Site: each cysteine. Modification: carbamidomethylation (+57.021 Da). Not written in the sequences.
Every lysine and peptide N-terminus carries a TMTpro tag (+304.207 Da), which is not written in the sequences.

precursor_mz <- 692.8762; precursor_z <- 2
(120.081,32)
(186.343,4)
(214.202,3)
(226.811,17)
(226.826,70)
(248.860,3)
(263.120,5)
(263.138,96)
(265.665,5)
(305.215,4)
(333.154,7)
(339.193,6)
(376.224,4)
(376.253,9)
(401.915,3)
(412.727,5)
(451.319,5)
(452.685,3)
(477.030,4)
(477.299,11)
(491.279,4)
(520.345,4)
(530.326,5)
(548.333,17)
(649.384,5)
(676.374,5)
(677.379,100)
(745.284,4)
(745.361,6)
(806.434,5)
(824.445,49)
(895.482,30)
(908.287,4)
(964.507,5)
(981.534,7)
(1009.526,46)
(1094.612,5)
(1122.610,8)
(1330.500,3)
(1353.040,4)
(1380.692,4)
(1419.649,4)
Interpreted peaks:
y(2): 263.14
y(3): 376.22
b(1): 376.25
b(2): 477.30
b(3): 548.33
b(4): 677.38
b(5): 824.45
b(6): 895.48
b(7): 1009.53
b(8): 1122.61
b(3)-H2O: 530.33
b(5)-H2O: 806.43
a(3): 520.35
a(4): 649.38
a(7): 981.53
a(8): 1094.61
int. FAN: 333.15
imm(F): 120.08
cleaved tag: 305.22
Candidate sequences:
  ATAEFANLPF, 0.99
Modified residues: only the fixed ones; Formula: C59[13C]7H98N12[15N]2O18; Precursor error: +1.4 ppm; Explained intensity: 72%; Bonds covered: 8 of 9; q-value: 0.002; Protein match: Response regulatory domain-containing protein (B9G79_07165, A0A1Z3N7D6); Protein positions: 79-88; Precursor neutral mass: 1383.738 Da; Order not fixed by the main ion series: P9-F10

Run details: The sample was digested using trypsin. These spectra were measured on Orbitrap Fusion Lumos.